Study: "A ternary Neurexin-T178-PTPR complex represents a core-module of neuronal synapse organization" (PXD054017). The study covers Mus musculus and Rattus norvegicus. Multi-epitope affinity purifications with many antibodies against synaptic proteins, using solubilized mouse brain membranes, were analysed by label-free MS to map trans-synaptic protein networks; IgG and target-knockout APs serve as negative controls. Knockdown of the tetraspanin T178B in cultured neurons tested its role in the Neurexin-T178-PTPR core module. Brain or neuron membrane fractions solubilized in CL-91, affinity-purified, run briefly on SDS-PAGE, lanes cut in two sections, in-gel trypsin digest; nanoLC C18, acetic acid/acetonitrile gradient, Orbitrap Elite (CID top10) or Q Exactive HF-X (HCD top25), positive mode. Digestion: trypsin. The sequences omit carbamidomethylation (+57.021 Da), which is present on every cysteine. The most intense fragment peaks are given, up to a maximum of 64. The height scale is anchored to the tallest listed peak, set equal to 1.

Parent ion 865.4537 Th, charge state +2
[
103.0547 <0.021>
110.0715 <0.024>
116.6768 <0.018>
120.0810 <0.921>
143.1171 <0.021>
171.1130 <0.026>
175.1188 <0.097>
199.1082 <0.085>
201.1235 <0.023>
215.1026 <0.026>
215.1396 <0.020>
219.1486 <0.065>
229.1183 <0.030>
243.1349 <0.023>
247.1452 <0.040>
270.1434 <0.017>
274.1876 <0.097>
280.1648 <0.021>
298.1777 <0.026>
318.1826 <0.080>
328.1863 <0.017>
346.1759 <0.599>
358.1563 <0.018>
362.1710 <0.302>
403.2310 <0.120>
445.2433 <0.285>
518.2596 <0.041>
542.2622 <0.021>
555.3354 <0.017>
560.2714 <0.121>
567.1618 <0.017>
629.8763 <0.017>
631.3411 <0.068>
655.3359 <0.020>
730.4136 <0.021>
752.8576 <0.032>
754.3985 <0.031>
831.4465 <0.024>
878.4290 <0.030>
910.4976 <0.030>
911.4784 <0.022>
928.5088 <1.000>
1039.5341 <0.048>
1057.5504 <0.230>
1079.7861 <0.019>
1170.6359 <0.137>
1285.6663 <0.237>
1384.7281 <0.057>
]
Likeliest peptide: [Formyl]-AVFVDLEPTVIDEVR (90%)
Modified residues: formylation on the N-terminus
Calculated mass: 1728.8934 Da
Intensity explained: 95%
Backbone bonds with an ion: 13 of 14
Measured neutral mass: 1728.893 Da
Stretches of unproven order: A1-V2
Identified fragments:
[
103.0547 <0.021> "?"
110.0715 <0.024> "?"
116.6768 <0.018> "?"
120.0810 <0.921> "immonium F"
143.1171 <0.021> "?"
171.1130 <0.026> "a2"
175.1188 <0.097> "y1"
199.1082 <0.085> "b2"
201.1235 <0.023> "internal TV"
215.1026 <0.026> "internal VD"
215.1396 <0.020> "internal LE-CO"
219.1486 <0.065> "internal VF-CO"
229.1183 <0.030> "internal DL"
243.1349 <0.023> "internal LE"
247.1452 <0.040> "internal VF"
270.1434 <0.017> "?"
274.1876 <0.097> "y2"
280.1648 <0.021> "internal PTV-H2O"
298.1777 <0.026> "internal PTV"
318.1826 <0.080> "a3"
328.1863 <0.017> "internal VDL"
346.1759 <0.599> "b3"
358.1563 <0.018> "?"
362.1710 <0.302> "internal FVD"
403.2310 <0.120> "y3"
445.2433 <0.285> "b4"
518.2596 <0.041> "y4"
542.2622 <0.021> "b5-H2O"
555.3354 <0.017> "?"
560.2714 <0.121> "b5"
567.1618 <0.017> "?"
629.8763 <0.017> "?"
631.3411 <0.068> "y5"
655.3359 <0.020> "b6-H2O"
730.4136 <0.021> "y6"
752.8576 <0.032> "?"
754.3985 <0.031> "?"
831.4465 <0.024> "y7"
878.4290 <0.030> "?"
910.4976 <0.030> "y8-H2O"
911.4784 <0.022> "y8-NH3"
928.5088 <1.000> "y8"
1039.5341 <0.048> "y9-H2O"
1057.5504 <0.230> "y9"
1079.7861 <0.019> "?"
1170.6359 <0.137> "y10"
1285.6663 <0.237> "y11"
1384.7281 <0.057> "y12"
]